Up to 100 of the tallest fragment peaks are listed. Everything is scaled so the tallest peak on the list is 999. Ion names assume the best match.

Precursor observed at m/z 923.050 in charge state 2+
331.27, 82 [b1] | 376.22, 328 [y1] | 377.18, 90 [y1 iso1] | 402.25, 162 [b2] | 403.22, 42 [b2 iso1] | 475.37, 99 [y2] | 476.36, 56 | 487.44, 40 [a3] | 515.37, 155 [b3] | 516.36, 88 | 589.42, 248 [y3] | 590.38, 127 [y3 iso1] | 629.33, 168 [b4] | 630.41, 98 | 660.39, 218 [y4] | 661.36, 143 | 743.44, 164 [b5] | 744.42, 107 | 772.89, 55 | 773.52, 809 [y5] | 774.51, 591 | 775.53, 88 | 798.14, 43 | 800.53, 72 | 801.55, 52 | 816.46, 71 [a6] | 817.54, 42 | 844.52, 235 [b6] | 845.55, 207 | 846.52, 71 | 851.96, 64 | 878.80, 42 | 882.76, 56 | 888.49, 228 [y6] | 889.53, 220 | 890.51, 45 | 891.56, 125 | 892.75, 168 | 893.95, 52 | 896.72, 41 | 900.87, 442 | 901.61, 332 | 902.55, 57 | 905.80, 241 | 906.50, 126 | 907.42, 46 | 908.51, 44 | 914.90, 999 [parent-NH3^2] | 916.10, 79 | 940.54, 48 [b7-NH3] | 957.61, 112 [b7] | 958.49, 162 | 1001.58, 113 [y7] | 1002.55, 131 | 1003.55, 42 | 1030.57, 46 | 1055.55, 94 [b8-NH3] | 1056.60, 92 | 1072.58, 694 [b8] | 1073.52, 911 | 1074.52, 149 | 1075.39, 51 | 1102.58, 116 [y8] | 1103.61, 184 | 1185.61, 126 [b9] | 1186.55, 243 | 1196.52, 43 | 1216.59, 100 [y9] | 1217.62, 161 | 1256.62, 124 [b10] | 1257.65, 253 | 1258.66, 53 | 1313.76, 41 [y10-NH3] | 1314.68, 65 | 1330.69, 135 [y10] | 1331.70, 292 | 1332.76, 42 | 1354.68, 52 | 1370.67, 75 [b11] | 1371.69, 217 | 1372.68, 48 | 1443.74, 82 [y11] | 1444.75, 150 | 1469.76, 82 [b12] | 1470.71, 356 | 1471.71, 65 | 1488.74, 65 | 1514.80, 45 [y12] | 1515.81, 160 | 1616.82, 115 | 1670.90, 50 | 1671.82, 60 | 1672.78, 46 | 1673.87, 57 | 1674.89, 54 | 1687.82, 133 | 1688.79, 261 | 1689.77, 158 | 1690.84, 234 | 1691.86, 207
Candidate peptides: {"[TMT6plex]-TALNNTLDLANVK[TMT6plex]": 0.99}
Molecular formula: C75[13C]8H143N19[15N]2O25
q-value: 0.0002
Protein: WASH complex subunit 5 (Washc5, Q8C2E7)
Protein's organism: Mus musculus
Precursor neutral mass: 1844.085 Da
Order taken from the database: none

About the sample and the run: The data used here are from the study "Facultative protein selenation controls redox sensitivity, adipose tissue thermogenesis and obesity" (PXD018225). This sample is of Mus musculus origin. Cleavage enzyme: trypsin. Fragmentation by CID; spectra measured on LTQ Orbitrap Velos. Low-resolution MS/MS; allow 0.5 m/z on fragment masses.